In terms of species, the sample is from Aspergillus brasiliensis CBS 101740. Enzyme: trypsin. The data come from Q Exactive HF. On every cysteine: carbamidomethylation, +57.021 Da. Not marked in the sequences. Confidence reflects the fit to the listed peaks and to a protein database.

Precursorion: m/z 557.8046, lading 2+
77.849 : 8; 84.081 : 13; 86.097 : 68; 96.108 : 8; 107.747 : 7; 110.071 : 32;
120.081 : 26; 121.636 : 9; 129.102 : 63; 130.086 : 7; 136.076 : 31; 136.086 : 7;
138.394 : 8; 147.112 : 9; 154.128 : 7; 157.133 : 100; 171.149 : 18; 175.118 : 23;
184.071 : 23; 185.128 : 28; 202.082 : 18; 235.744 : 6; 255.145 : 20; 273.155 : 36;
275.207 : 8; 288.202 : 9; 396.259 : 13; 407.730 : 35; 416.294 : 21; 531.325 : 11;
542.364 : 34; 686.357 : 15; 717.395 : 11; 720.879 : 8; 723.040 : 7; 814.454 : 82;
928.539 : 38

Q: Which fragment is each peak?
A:
147.112: y1
416.294: y3
531.325: y4
717.395: y5
814.454: y6
407.730: y6²⁺
202.082: b3
129.102: y1-H2O
130.086: y1-NH3
184.071: b3-H2O
84.081: Imm-K-NH3
86.097: Imm-L/I

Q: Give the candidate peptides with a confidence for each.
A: GSGVPWDIRK
Match probability: 99%

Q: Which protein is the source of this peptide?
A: NADH-quinone oxidoreductase subunit D domain-containing protein (ASPBRDRAFT_116210, A0A1L9UXA8), residues 308 to 317.

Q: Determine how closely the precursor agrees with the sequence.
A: Theoretical m/z = 557.8038, thus error = +1.4 ppm.

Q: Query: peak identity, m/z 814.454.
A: The peak at m/z 814.454 belongs to y6, i.e. the last 6 residues (PWDIRK), charge 1+.

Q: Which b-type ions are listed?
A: b3.